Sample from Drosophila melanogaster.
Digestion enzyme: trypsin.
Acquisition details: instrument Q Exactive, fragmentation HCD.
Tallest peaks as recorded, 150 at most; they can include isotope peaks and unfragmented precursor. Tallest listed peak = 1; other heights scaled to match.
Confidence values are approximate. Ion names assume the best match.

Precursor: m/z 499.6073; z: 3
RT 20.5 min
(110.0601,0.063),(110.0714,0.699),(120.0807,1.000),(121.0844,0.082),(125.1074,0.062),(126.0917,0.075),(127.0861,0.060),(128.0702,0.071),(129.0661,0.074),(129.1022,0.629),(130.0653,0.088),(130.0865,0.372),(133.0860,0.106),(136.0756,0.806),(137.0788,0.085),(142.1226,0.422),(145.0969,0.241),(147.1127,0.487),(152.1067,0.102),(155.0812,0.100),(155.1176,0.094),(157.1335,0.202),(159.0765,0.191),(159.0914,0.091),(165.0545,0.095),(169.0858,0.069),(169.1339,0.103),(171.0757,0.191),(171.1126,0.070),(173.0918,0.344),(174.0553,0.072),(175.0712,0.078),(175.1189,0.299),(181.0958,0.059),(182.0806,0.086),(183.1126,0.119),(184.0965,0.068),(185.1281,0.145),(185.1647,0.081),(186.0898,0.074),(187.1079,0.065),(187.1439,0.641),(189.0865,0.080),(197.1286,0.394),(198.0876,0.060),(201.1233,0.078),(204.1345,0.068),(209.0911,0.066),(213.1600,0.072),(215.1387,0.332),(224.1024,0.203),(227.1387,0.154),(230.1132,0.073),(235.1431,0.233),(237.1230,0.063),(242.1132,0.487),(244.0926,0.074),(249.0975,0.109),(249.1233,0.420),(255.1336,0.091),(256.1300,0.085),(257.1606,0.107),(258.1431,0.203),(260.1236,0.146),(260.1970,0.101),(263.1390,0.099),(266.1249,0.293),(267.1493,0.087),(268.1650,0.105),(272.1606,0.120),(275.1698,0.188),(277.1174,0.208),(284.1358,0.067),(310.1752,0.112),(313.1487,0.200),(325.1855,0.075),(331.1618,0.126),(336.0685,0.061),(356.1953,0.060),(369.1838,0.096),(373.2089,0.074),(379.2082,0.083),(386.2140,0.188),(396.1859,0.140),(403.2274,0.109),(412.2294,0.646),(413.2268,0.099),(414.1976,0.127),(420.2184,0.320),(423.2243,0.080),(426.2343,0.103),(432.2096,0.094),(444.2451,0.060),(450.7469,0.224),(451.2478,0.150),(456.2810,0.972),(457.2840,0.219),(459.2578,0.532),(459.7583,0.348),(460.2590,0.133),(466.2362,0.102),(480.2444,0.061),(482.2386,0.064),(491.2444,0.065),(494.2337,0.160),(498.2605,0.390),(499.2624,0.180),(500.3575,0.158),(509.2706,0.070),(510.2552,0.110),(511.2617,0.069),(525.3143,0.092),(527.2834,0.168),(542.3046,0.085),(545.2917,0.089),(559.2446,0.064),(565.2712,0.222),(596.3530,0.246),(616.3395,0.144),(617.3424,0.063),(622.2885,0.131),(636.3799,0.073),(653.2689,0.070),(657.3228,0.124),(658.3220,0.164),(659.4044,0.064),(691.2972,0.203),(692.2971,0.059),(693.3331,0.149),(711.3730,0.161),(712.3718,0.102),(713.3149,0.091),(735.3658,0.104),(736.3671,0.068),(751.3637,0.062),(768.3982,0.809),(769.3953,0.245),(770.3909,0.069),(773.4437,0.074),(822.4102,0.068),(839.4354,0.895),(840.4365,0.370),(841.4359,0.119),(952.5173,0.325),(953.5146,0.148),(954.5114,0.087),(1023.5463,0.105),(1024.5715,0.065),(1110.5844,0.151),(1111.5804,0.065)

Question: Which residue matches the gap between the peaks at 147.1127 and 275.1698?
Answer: A residue mass of 128.0586, that of glutamine (Q), matches the observed gap of 128.0571.

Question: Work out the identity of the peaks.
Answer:
839.44: y8
768.40: y7
110.07: imm(H)
412.23: y3
187.14: a2
129.10: y1-H2O
147.11: y1
242.11: int(ATS-H2O)
197.13: b2-H2O
130.09: y1-NH3
840.44: y8 iso1
215.14: b2
952.52: y9
420.22: y8(2+)
596.35: y5
769.40: y7 iso1
258.14: y2-NH3
275.17: y2
527.28: b6-H2O
711.37: y6
1110.58: y11
953.51: y9 iso1
260.12: int(ATS)
331.16: int(ATSA)
272.16: int(SAL)
841.44: y8 iso2
257.16: y2-H2O
1023.55: y10
268.17: b3-H2O
712.37: y6 iso1
525.31: y4
545.29: b6
954.51: y9 iso2
379.21: int(IHQ)
244.09: int(AGD)
373.21: int(TSAL)
822.41: y8-NH3
1111.58: y11 iso1
751.36: y7-NH3
356.20: y6(2+)

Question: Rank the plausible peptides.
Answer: ITATSALAGDAIHQK, 99%